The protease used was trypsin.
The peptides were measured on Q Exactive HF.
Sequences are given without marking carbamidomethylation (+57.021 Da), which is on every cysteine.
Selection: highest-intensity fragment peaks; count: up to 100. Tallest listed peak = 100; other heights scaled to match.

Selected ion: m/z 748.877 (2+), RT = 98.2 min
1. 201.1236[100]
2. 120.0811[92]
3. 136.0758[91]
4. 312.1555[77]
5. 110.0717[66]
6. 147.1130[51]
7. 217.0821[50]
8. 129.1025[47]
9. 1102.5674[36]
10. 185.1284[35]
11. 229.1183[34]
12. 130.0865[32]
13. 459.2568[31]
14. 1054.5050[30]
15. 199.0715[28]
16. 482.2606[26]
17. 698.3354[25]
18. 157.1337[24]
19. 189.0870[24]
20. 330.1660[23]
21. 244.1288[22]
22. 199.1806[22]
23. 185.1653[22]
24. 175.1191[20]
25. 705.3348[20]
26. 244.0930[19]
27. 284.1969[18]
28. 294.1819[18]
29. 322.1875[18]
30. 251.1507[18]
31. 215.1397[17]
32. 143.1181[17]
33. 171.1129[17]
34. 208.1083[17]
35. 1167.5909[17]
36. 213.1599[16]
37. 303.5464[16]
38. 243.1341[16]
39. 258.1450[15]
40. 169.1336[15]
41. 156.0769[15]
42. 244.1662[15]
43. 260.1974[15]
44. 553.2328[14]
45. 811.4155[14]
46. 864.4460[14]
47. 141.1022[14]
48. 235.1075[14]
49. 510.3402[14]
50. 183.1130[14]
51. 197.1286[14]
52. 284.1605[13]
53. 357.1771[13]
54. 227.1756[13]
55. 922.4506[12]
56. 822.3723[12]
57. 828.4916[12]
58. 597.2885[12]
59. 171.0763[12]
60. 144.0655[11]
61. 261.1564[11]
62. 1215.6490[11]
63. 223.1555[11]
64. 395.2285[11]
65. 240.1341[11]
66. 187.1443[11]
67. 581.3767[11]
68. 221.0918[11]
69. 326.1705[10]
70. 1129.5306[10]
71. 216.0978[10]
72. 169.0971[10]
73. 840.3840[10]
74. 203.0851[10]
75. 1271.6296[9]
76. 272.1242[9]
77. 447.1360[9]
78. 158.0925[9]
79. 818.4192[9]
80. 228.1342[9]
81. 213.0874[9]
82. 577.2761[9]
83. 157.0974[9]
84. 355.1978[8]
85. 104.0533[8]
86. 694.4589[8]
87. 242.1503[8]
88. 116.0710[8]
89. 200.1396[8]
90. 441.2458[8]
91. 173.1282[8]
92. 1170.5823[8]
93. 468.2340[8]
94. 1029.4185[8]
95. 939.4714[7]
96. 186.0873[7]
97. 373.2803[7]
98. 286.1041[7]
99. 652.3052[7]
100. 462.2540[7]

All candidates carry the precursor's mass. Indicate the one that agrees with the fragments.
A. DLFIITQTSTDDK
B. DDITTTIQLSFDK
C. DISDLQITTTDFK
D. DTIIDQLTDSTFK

Select D (DTIIDQLTDSTFK). A count of matched b and y ions gives 2 for A, 1 for B, 3 for C and 12 for D.

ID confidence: confident
Fragment assignments:
  147.1130 y1
  294.1819 y2
  395.2285 y3
  482.2606 y4
  597.2885 y5
  698.3354 y6
  811.4155 y7
  939.4714 y8
  1054.5050 y9
  1167.5909 y10
  217.0821 b2
  330.1660 b3
  129.1025 y1-H2O
  130.0865 y1-NH3
  922.4506 y8-NH3
  199.0715 b2-H2O
  312.1555 b3-H2O
  189.0870 a2
  357.1771 internal IDQ
  120.0811 imm. F